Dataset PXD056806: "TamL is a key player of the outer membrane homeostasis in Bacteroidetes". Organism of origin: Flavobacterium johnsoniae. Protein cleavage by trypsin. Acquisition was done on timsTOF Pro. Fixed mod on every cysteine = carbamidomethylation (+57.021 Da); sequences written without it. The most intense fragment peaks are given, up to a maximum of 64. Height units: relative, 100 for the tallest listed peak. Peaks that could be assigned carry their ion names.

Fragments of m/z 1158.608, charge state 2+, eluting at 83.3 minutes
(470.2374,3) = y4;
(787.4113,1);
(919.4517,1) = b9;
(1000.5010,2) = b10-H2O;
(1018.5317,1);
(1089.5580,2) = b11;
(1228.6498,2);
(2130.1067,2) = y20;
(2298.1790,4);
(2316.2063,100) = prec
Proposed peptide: SVGQITAFDVAPAVVMFLGEHK, 0.60